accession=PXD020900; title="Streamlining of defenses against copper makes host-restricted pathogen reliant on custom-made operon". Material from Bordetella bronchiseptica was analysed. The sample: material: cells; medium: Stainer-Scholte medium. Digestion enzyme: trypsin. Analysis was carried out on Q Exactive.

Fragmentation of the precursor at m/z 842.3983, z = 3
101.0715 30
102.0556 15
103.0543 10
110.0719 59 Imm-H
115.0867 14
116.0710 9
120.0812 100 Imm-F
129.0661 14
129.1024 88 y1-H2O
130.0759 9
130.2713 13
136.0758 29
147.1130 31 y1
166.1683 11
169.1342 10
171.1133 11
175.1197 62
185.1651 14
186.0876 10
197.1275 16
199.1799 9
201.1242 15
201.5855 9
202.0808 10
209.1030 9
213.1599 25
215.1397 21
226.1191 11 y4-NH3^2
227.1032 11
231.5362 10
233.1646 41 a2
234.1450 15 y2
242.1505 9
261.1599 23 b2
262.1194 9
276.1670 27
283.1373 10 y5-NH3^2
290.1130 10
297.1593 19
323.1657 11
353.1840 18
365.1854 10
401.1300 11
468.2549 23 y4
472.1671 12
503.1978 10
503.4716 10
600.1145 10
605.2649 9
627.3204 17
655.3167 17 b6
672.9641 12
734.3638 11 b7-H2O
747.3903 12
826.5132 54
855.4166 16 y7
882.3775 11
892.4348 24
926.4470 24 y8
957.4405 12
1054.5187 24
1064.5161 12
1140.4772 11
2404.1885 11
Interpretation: LFADAHPDGGDKDFLAC[Carbamidomethyl]LNPHSK
Confidence: 0.90
Modified residues: carbamidomethylation on C17 | Monoisotopic mass: 2524.1805 Da | Intensity explained: 38% | Backbone bonds with an ion: 7 of 22 | Protein: Glutamine--tRNA ligase (glnS, Q7WGA6) | Location: 511-533 | Measured neutral mass: 2524.173 Da | Order not fixed by the main ion series: L1-F2, A3-H6, P7-L15, C17-N19, P20-H21